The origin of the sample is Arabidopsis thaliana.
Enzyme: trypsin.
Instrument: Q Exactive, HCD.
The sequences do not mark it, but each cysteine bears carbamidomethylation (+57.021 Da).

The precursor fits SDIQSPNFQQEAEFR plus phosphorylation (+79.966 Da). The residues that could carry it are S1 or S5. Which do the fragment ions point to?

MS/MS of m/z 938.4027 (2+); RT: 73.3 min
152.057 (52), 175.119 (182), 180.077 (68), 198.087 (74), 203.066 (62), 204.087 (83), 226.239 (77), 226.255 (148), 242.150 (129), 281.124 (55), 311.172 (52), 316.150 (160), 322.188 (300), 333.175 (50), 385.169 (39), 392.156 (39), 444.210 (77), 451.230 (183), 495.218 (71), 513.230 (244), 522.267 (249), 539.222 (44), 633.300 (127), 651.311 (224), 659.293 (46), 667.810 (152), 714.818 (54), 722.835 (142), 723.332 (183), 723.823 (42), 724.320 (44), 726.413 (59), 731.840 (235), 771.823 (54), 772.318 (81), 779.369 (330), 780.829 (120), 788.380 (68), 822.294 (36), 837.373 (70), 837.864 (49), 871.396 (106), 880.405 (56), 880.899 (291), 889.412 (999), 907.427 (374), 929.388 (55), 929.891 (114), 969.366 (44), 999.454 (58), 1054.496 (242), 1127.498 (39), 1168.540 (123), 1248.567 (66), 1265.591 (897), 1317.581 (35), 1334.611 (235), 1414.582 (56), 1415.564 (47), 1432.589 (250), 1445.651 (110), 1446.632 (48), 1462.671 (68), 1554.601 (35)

Checked against b3 at 316.150, y12(2+) at 780.829 and y11 at 1432.589: S5 fits, no fit for S1. Position of the modification: S5. Written out: SDIQS(ph)PNFQQEAEFR.

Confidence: 0.99
Annotated peaks: 175.119: y1; 203.066: b2; 242.150: internal IQ; 316.150: b3; 322.188: y2; 444.210: b4; 451.230: y3; 513.230: b5-H3PO4; 522.267: y4; 633.300: y10(2+); 651.311: y5; 667.810: y11-H3PO4(2+); 724.320: b7-H3PO4; 731.840: y12-H3PO4(2+); 771.823: y12-H2O(2+); 772.318: y12-NH3(2+); 779.369: y6; 780.829: y12(2+); 788.380: y13-H3PO4(2+); 837.373: y13(2+); 871.396: b8-H3PO4; 889.412: precursor-H3PO4(2+); 907.427: y7; 929.388: precursor-H2O(2+); 929.891: precursor-NH3(2+); 969.366: b8; 999.454: b9-H3PO4; 1054.496: y8; 1168.540: y9; 1248.567: y10-NH3; 1265.591: y10; 1334.611: y11-H3PO4; 1414.582: y11-H2O; 1415.564: y11-NH3; 1432.589: y11; 1462.671: y12-H3PO4; 1554.601: b13